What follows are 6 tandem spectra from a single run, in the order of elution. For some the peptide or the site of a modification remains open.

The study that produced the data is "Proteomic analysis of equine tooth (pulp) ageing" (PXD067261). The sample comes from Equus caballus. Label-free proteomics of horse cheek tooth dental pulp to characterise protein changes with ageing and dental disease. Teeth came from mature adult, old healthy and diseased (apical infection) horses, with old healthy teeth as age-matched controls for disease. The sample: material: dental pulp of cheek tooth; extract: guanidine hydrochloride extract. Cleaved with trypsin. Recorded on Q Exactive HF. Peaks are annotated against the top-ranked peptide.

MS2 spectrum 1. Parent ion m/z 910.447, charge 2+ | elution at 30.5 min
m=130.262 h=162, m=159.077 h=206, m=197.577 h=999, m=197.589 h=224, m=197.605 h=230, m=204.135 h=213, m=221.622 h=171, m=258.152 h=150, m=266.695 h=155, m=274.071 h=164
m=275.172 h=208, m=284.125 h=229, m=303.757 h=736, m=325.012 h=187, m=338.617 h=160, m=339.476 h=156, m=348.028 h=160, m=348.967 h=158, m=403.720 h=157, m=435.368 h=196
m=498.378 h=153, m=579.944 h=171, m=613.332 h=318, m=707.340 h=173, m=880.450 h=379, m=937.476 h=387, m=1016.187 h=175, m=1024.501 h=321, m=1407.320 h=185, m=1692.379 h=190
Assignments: 204.14 (y2) | 275.17 (y3) | 613.33 (y7) | 880.45 (y10) | 937.48 (y11) | 1024.50 (y12) | 159.08 (b2) | 284.13 (internal GP(+15.99)P(+15.99))
Interpretation: TGP(+15.99)P(+15.99)GPSGISGPP(+15.99)GPP(+15.99)GAAGK [15%]; TGPP(+15.99)GP(+15.99)SGISGPP(+15.99)GPP(+15.99)GAAGK [15%]

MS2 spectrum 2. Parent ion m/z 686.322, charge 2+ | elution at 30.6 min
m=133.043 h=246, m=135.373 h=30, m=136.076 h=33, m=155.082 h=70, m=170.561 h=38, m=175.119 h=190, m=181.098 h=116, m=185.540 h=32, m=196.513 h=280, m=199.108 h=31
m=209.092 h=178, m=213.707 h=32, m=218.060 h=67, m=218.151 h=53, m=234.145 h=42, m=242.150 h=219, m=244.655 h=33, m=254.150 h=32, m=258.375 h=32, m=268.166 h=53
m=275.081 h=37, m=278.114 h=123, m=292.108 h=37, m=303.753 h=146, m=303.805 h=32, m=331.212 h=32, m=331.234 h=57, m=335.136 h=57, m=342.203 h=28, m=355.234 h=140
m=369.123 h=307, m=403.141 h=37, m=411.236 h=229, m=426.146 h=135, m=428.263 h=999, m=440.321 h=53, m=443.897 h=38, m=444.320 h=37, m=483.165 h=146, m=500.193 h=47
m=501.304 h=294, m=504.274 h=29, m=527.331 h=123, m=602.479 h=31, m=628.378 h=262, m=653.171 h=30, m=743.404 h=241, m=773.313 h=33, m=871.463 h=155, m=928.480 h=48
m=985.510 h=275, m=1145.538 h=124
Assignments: 175.12 (y1) | 331.21 (y3) | 428.26 (y4) | 527.33 (y5) | 628.38 (y6) | 743.40 (y7) | 871.46 (y8) | 928.48 (y9) | 985.51 (y10) | 1145.54 (y11) | 411.24 (y4-NH3) | 209.09 (b2-H2O) | 369.12 (b3-H2O) | 426.15 (b4-H2O) | 483.17 (b5-H2O) | 199.11 (a2) | 155.08 (internal PG) | 218.06 (internal C(+57.02)G) | 254.15 (internal VPG) | 275.08 (internal C(+57.02)GG) | 403.14 (internal C(+57.02)GGQ) | 500.19 (internal PC(+57.02)GGQ) | 133.04 (imm(C(cam)))
Interpretation: EPC(+57.02)GGQN(+0.98)TVPGVR [99%]

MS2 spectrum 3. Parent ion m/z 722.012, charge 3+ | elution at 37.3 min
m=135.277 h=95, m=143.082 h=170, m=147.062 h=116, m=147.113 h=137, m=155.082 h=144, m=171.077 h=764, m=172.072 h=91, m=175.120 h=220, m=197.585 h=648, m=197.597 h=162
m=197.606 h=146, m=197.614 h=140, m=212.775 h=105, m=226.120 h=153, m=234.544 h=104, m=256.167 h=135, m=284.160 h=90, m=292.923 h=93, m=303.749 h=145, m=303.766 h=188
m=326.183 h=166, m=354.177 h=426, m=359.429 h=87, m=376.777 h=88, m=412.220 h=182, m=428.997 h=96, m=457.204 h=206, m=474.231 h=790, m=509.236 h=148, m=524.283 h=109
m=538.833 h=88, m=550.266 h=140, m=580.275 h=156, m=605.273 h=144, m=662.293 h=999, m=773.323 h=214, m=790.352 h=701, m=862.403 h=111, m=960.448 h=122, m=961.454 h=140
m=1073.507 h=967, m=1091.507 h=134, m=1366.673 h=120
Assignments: 175.12 (y1) | 474.23 (y4) | 605.27 (y5) | 662.29 (y6) | 790.35 (y7) | 960.45 (y9) | 1073.51 (y10) | 155.08 (b2) | 226.12 (b3) | 354.18 (b5) | 862.40 (b11) | 1091.51 (b14) | 457.20 (y4-NH3) | 773.32 (y7-NH3) | 326.18 (a5) | 143.08 (internal AA) | 171.08 (internal P(+15.99)G) | 284.16 (internal P(+15.99)GL) | 412.22 (internal P(+15.99)GLQ) | 509.24 (internal P(+15.99)GPP(+15.99)GA) | 961.45 (y9 iso1)
Interpretation: GPAGAP(+15.99)GPP(+15.99)GAAGTP(+15.99)GLQGMP(+15.99)GER [35%]

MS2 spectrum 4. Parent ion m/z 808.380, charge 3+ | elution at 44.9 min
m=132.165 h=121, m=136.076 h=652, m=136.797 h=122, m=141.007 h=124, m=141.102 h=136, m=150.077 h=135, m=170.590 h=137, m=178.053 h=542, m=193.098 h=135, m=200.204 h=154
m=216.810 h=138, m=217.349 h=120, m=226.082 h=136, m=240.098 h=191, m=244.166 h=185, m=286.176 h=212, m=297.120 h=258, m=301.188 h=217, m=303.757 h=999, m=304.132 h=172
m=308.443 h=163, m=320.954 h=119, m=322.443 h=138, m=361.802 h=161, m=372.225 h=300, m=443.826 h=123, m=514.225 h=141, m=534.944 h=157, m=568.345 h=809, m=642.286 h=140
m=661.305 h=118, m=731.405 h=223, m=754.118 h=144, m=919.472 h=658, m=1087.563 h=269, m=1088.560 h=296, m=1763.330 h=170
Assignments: 244.17 (y2) | 301.19 (y3) | 372.23 (y4) | 568.35 (y6) | 731.41 (y7) | 919.47 (y9) | 1087.56 (y11) | 240.10 (b2-H2O) | 297.12 (b3-H2O) | 514.23 (internal PSGTGN) | 136.08 (imm(Y)) | 1088.56 (y11 iso1)
Interpretation: EQGYTPSGTGNQNPAGMYPVAGPK as its M+2 isotope [85%]

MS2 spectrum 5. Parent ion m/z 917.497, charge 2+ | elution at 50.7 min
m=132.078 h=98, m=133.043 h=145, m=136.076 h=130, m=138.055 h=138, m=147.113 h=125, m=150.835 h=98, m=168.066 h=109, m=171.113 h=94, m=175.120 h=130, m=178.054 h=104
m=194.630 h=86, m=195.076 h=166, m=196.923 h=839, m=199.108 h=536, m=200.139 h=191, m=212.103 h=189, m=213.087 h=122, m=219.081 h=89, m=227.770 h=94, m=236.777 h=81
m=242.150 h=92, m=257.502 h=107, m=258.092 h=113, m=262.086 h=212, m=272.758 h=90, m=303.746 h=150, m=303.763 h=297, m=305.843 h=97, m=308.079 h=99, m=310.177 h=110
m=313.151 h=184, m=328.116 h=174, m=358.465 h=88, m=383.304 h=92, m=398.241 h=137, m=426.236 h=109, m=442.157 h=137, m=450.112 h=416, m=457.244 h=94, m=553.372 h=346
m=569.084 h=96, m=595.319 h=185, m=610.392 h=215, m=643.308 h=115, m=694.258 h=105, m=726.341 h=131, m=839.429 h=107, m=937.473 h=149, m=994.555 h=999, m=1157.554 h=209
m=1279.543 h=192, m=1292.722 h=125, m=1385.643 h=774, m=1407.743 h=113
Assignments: 147.11 (y1) | 553.37 (y5) | 610.39 (y6) | 994.56 (y10) | 1292.72 (y13) | 1407.74 (y14) | 199.11 (b2) | 313.15 (b3) | 426.24 (b4) | 726.34 (b7) | 839.43 (b8) | 171.11 (a2) | 398.24 (a4)
Interpretation: TPNIN(+0.98)GQIPTGEGPPLVK as its M+1 isotope [90%]

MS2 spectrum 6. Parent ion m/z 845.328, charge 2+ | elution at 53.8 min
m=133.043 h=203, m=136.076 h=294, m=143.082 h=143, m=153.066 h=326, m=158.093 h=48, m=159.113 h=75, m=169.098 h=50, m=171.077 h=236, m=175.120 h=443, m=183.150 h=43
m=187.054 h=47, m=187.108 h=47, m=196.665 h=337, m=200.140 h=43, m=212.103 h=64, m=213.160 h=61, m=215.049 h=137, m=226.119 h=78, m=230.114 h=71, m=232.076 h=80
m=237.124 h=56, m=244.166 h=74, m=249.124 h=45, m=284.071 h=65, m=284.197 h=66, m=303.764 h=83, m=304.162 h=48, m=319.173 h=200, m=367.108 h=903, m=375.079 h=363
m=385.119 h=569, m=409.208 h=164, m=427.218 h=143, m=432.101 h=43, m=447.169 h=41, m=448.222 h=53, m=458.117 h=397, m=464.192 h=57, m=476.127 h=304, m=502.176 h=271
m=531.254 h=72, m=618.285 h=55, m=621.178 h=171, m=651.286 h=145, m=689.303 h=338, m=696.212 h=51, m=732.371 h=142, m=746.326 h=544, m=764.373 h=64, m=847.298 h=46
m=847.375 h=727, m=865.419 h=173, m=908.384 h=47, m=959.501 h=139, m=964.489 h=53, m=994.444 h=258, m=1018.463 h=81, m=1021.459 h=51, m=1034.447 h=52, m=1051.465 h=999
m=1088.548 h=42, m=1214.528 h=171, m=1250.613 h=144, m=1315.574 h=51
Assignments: 175.12 (y1) | 304.16 (y2) | 464.19 (y3) | 689.30 (y5) | 746.33 (y6) | 847.38 (y7) | 994.44 (y8) | 1051.47 (y9) | 1214.53 (y10) | 1315.57 (y11) | 215.05 (b2) | 375.08 (b3) | 476.13 (b4) | 696.21 (b6) | 158.09 (y1-NH3) | 447.17 (y3-NH3) | 1034.45 (y9-NH3) | 458.12 (b4-H2O) | 621.18 (b5-H2O) | 187.05 (a2) | 226.12 (internal PQ) | 232.08 (internal AC(+57.02)) | 249.12 (internal FT) | 133.04 (imm(C(cam))) | 136.08 (imm(Y))
Interpretation: C(+39.99)AC(+57.02)TYGFTGPQC(+57.02)ER [75%]